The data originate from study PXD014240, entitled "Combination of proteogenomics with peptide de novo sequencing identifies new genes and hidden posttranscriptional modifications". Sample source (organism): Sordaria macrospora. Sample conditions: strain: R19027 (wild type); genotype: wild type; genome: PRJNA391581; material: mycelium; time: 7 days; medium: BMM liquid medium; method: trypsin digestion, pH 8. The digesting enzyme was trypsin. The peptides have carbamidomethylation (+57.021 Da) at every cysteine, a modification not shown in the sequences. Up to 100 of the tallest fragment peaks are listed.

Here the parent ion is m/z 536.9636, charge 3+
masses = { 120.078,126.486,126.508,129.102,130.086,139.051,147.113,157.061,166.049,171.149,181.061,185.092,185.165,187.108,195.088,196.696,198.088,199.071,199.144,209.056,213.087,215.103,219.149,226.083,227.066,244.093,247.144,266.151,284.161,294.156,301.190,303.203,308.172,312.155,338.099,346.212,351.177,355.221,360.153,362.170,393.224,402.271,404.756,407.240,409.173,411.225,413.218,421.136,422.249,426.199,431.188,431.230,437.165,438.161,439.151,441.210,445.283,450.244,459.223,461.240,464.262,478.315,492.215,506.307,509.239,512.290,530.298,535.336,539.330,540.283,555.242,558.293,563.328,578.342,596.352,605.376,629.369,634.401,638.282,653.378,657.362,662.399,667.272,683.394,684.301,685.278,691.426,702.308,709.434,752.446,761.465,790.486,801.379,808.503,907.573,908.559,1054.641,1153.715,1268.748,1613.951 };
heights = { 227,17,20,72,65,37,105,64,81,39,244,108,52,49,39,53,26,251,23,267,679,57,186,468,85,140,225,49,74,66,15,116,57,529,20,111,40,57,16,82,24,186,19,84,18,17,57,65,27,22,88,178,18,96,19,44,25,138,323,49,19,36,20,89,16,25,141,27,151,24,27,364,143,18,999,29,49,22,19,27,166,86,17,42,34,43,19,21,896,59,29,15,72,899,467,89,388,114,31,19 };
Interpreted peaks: 147.113 y1, 303.203 y3, 402.271 y4, 539.330 y5, 596.352 y6, 709.434 y7, 355.221 y7²⁺, 808.503 y8, 404.756 y8²⁺, 907.573 y9, 1054.641 y10, 1153.715 y11, 1268.748 y12, 683.394 y13²⁺, 244.093 b2, 555.242 b5, 702.308 b6, 801.379 b7, 129.102 y1-H2O, 130.086 y1-NH3, 226.083 b2-H2O, 227.066 b2-NH3, 438.161 b4-H2O, 439.151 b4-NH3, 684.301 b6-H2O, 685.278 b6-NH3, 171.149 internal VV-CO, 185.092 internal PD-CO, 187.108 internal DV-CO, 195.088 internal GH, 199.144 internal VV, 213.087 internal PD, 215.103 internal DV, 219.149 internal VF-CO, 247.144 internal VF, 294.156 internal GHV, 308.172 internal IGH, 312.155 internal PDV, 346.212 internal VFV, 351.177 internal GHVG, 362.170 internal DVF, 393.224 internal HVGV, 407.240 internal VIGH, 426.199 internal NPDV, 445.283 internal VFVV, 459.223 internal PDVF, 461.240 internal DVFV, 558.293 internal PDVFV, 657.362 internal PDVFVV, 120.078 immonium F
First choice: ENPDVFVVIGHVGVK, 99%
Formula: C74H117N19O21
Calculated mass: 1607.8671 Da
Organism: Sordaria macrospora
Order not shown by the fragments: E1-N2, G13-V14